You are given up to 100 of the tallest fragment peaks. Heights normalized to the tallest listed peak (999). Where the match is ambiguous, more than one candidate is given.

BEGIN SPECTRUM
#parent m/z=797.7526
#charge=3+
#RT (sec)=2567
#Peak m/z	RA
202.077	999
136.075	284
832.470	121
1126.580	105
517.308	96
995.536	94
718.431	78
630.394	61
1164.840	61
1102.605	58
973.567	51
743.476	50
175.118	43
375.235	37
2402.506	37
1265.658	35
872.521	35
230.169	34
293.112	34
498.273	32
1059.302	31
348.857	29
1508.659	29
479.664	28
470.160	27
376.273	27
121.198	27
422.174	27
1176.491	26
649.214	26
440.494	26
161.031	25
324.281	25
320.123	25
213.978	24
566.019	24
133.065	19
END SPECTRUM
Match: (+229.16)-LIFDNYMYETEILAASIR
Confidence in the match: 0.99
Mods: a TMT 6/10/11-plex tag on the N-terminus | Monoisotopic mass: 2390.2395 Da | Share of listed intensity explained: 44% | Observed mass: 2390.236 Da
Assignments:
| m/z | ion |
|---|---|
| 136.075 | Imm-Y |
| 175.118 | y1 |
| 230.169 | whole tag |
| 293.112 | int. YE |
| 375.235 | y3 |
| 517.308 | y5 |
| 630.394 | y6 |
| 718.431 | b4 |
| 743.476 | y7 |
| 832.470 | b5 |
| 872.521 | y8 |
| 973.567 | y9 |
| 995.536 | b6 |
| 1102.605 | y10 |
| 1126.580 | b7 |
| 1265.658 | y11 |

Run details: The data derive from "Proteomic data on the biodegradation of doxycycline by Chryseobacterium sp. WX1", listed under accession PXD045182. organism=Chryseobacterium sp. P567. Recorded for this sample: strain: WX1; material: cells; time: 24 h; medium: doxycycline degradation medium. The protein sample was treated with trypsin for digestion. How were the spectra acquired? On Orbitrap Exploris 480, using HCD.